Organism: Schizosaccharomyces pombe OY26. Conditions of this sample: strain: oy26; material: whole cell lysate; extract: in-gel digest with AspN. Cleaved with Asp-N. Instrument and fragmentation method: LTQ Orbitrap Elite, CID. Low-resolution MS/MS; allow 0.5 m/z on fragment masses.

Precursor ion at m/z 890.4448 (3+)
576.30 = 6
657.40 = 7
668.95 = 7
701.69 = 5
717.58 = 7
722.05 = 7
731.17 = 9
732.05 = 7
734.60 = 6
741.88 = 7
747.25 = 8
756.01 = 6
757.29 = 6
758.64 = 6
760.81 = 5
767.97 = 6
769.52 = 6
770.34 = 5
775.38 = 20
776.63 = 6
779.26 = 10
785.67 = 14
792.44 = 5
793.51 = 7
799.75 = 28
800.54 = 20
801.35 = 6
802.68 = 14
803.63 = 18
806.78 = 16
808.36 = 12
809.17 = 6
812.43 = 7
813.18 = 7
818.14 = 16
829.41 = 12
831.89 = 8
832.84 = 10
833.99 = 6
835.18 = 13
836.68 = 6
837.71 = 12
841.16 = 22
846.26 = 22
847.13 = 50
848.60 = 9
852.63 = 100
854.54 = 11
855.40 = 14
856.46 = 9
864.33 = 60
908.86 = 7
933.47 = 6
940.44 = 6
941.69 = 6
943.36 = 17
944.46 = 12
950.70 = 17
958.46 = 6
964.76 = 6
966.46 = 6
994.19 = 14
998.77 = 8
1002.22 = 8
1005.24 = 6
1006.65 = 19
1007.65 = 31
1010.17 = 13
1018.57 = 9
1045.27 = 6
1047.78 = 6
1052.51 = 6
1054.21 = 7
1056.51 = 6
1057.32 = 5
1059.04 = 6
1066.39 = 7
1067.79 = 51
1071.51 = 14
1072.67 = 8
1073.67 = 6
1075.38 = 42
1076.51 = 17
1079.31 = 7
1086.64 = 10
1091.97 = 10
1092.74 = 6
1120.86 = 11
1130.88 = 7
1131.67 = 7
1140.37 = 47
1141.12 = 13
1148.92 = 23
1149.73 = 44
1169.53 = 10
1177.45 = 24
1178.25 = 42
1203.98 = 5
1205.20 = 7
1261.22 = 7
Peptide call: DFKEHLTSRSPYHKPYFYGPSI - 0.99
Modified residues: none
Intensity explained: 34%
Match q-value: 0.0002
Source protein: Acid phosphatase (pho1, P08091)
Location: 31-52
Taxon: Schizosaccharomyces pombe
Measured neutral mass: 2668.313 Da
Annotated peaks: 657.40 [b5] | 785.67 [b19+++] | 799.75 [b13++] | 846.26 [y7] | 847.13 [b21+++] | 864.33 [b14++] | 943.36 [y8] | 944.46 [y8 iso1] | 950.70 [y16++] | 958.46 [b8] | 994.19 [b16++] | 1067.79 [b17++] | 1071.51 [y9] | 1072.67 [y9 iso1] | 1075.38 [y18++] | 1140.37 [y19++] | 1148.92 [b18++] | 1177.45 [b19++]